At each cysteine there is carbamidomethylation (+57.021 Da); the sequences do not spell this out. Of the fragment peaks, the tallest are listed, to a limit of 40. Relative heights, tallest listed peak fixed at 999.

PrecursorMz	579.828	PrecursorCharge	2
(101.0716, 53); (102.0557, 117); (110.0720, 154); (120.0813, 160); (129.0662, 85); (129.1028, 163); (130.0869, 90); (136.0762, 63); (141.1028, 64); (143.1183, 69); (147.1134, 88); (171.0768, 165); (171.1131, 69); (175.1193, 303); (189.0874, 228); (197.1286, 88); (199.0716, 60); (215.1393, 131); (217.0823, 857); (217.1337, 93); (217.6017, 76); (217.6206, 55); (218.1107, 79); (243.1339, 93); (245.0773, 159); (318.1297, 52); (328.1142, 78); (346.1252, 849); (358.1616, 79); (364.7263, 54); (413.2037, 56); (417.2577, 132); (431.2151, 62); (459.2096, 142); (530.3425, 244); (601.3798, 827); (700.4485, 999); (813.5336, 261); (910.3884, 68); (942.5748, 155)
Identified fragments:
y1	175.12
y2	417.26
y3	530.34
y4	601.38
y5	700.45
y6	813.53
y7	942.57
b2	217.08
b3	346.13
b4	459.21
b2-H2O	199.07
b3-H2O	328.11
a2	189.09
a3	318.13
a4	431.22
VA-CO internal	143.12
VA internal	171.11
EI-CO internal	215.14
EI internal	243.13
DE internal	245.08
DEI internal	358.16
immonium E	102.06
Peptide call: TDEIVALK[+114.0429]R (very strong, 99%)
Modifications: a diglycine remnant of ubiquitin on K8 | Calculated monoisotopic mass: 1157.6404 Da | Matched intensity: 78% | Backbone bonds with an ion: 7 of 8 | Order not shown by the fragments: T1-D2

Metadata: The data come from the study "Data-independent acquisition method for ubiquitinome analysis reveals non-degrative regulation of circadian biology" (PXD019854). The specimen is from Homo sapiens. Experimental condition: strain: U2OS; material: cells; treatment: MG132 (proteasome inhibitor); dose: 10 µM; time: 4 h; medium: DMEM with 10% fetal bovine serum; extract: diGly (K-ε-GG) antibody enrichment; fraction: pool P1. Protease: trypsin. Recorded with HCD fragmentation (instrument: Q Exactive).